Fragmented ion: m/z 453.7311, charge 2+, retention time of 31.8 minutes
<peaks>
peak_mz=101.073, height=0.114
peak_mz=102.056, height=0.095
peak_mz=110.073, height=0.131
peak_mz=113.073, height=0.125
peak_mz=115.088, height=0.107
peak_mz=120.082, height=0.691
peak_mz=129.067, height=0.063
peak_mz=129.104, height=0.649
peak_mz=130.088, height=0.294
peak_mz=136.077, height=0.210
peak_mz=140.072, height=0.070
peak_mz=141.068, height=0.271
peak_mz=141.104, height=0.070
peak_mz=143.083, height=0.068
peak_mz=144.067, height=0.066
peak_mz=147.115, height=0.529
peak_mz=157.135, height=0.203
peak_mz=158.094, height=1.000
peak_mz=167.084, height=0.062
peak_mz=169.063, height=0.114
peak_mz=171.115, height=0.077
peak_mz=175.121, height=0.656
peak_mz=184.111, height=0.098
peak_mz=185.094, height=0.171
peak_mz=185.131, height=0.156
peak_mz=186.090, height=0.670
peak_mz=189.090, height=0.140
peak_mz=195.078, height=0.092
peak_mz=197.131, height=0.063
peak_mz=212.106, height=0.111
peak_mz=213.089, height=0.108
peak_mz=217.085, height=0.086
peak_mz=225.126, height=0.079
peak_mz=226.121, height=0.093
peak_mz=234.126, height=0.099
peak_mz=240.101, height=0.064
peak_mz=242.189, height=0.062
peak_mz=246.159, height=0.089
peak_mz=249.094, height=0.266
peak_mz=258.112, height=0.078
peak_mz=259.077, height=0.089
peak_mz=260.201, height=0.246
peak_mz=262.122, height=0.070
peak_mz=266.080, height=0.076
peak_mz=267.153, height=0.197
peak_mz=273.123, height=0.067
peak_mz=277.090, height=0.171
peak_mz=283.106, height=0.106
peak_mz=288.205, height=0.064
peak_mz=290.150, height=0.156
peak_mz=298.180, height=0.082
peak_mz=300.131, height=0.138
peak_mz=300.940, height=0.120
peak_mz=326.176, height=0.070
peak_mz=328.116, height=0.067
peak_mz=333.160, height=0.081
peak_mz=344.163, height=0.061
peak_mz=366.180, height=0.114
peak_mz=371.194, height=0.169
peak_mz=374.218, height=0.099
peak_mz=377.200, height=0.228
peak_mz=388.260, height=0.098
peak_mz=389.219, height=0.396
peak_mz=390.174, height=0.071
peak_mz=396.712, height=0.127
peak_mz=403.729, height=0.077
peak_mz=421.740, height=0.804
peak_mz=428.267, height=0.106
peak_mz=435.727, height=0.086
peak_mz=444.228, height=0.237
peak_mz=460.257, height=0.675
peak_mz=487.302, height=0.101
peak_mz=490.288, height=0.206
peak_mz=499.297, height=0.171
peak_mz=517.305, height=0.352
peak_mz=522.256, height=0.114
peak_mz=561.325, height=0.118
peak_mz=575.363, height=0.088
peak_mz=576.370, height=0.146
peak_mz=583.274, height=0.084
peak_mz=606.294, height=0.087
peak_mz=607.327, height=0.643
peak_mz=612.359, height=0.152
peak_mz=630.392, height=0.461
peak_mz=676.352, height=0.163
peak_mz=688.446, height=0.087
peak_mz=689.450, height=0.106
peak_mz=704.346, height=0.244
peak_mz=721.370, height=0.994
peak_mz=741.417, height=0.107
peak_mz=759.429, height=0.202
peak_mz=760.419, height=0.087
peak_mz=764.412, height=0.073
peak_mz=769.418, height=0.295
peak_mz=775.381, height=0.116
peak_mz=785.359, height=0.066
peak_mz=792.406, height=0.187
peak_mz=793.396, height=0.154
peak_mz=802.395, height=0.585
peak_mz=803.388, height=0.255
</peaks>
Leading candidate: NANFAVDR (prob. 0.99)
Monoisotopic mass: 905.4355 Da; Bonds covered: 7 of 7; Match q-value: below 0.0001; Neutral mass: 905.448 Da
Assigned peaks: Imm-F = 120.082; a2 = 158.094; b2-NH3 = 169.063; y1 = 175.121; b2 = 186.090; y2-NH3 = 273.123; b3-NH3 = 283.106; y2 = 290.150; b3 = 300.131; int ANF = 333.160; y3 = 389.219; y7++ = 396.712; y4 = 460.257; y5 = 607.327; y6-NH3 = 704.346; y6 = 721.370; y7-NH3 = 775.381; y7 = 792.406
Probably co-isolated: M[+15.9949]EIEQLK, charge 2, m/z 453.74; its peaks: y1 = 147.115; y2 = 260.201; b2 = 277.090; y3 = 388.260; b3 = 390.174; y4 = 517.305; y5 = 630.392; y6 = 759.429

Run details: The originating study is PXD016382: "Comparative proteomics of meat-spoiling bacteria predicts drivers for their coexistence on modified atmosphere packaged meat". Sample conditions: material: bacterial cells; medium: meat simulation medium; time: exponential growth phase. Cleaved with trypsin. The peptide ions were fragmented by HCD; the mass spectrometer was Q Exactive HF-X.